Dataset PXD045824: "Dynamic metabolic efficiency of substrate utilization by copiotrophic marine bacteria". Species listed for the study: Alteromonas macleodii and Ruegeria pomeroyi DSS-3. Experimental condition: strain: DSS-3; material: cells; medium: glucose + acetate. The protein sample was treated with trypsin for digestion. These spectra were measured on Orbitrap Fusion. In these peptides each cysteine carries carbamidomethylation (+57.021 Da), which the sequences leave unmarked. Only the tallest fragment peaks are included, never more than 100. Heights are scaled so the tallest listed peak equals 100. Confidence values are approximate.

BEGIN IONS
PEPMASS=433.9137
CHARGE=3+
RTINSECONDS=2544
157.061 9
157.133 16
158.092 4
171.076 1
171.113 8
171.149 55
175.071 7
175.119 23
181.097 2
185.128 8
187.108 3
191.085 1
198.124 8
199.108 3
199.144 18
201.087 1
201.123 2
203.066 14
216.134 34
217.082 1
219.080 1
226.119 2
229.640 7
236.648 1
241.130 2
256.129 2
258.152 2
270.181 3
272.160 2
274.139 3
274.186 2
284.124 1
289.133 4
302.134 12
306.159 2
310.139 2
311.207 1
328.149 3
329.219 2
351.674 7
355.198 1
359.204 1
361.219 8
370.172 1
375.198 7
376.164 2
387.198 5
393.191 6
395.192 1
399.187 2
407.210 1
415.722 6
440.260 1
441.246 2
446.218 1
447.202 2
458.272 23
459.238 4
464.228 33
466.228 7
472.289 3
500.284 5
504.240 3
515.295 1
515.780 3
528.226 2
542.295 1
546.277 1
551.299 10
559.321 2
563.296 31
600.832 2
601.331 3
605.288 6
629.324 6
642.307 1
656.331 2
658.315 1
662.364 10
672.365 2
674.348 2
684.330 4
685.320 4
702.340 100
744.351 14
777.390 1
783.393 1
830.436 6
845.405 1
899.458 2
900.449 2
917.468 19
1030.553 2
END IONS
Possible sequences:
* VVALSKPTEAER | firm, 99%
Modified residues: none
Formula: C56H98N16O19
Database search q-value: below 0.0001
Protein match: NDP-polyphosphate phosphotransferase 3 (SPO1727, Q5LSN8)
Observed mass: 1298.719 Da
Residues whose order the peaks leave open: A10-E11
Marked peaks: 157.133 (int AL-CO), 158.092 (y1-NH3+), 171.113 (int VA), 171.149 (a2+), 175.119 (y1+), 181.097 (int PT-H2O), 185.128 (int AL), 198.124 (int SK-H2O), 199.108 (int PT), 199.144 (b2+), 201.087 (int EA), 201.123 (int LS), 216.134 (int SK), 270.181 (b3+), 272.160 (int ALS), 284.124 (int TEA-H2O), 302.134 (int TEA), 310.139 (int PTE-H2O), 311.207 (int LSK-H2O), 328.149 (int PTE), 329.219 (int LSK), 351.674 (y6++), 375.198 (y3+), 399.187 (int PTEA), 407.210 (y7-NH3++), 415.722 (y7++), 459.238 (y8++), 504.240 (y4+), 515.780 (y9++), 528.226 (int PTEAE), 542.295 (y10-H2O++), 551.299 (y10++), 600.832 (y11++), 605.288 (y5+), 684.330 (y6-H2O+), 685.320 (y6-NH3+), 702.340 (y6+), 830.436 (y7+), 899.458 (y8-H2O+), 900.449 (y8-NH3+), 917.468 (y8+), 1030.553 (y9+)
Likely interfering peptide: TRELEDTPSVR, 3+, precursor 434.89. Ions: 274.186 (y2+), 361.219 (y3+), 387.198 (b3+), 458.272 (y4+), 500.284 (b4+), 559.321 (y5+), 629.324 (b5+), 674.348 (y6+), 744.351 (b6+), 845.405 (b7+)